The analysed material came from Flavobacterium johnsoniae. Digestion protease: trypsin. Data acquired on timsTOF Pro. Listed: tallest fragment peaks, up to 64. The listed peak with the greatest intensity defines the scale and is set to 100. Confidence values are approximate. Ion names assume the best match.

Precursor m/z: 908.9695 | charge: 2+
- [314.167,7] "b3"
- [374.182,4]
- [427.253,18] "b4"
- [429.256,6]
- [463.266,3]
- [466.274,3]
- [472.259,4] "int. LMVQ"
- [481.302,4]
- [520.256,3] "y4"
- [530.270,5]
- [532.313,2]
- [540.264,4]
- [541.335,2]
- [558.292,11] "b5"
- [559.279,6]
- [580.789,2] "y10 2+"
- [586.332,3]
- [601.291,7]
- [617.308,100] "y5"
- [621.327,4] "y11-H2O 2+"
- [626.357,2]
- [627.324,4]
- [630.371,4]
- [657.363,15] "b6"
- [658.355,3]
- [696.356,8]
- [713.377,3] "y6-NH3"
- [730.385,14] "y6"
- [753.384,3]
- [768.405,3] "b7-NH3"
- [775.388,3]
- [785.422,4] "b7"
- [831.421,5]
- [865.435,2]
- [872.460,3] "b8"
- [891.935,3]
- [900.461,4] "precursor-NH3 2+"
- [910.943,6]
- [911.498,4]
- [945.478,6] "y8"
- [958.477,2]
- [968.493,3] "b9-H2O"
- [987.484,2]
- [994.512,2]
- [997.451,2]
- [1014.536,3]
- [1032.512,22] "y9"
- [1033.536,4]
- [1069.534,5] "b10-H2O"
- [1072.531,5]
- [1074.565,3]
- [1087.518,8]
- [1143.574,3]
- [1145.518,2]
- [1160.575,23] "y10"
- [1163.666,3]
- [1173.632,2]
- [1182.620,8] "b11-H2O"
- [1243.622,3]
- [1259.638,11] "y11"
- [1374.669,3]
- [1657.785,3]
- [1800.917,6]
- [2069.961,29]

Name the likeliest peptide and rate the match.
{"ALELMVQSNTLPC[+57.0215]NVK": "99%"}

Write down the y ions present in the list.
y4, y5, y6, y8, y9, y10 and y11.

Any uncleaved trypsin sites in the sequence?
Missed cleavages: none.